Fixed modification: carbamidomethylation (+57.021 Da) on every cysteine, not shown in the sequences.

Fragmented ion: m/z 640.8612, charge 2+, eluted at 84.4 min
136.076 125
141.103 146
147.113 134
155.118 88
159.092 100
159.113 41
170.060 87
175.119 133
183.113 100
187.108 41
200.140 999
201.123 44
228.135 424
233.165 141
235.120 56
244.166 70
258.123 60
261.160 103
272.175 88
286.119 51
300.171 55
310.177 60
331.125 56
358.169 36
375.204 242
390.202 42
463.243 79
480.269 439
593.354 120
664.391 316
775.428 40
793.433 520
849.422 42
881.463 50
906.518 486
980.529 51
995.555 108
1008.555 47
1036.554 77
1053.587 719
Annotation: [(175.119, "y1"), (480.269, "y4"), (593.354, "y5"), (664.391, "y6"), (793.433, "y7"), (906.518, "y8"), (1053.587, "y9"), (228.135, "b2"), (375.204, "b3"), (463.243, "y4-NH3"), (775.428, "y7-H2O"), (1036.554, "y9-NH3"), (200.140, "a2"), (233.165, "int(IF-CO)"), (235.120, "int(PH)"), (261.160, "int(IF)"), (390.202, "int(FLE)")]
Candidates:
1. NIFLEALPHAR (0.99)
Formula: C59H93N17O15
Mass error: +3.2 ppm
Explained intensity: 75%
Bond coverage: 7 of 10
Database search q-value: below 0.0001
Taxon: Bombyx mori

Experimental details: Species of origin: Bombyx mori. Digest: trypsin. Recorded with HCD fragmentation (instrument: Orbitrap Exploris 480).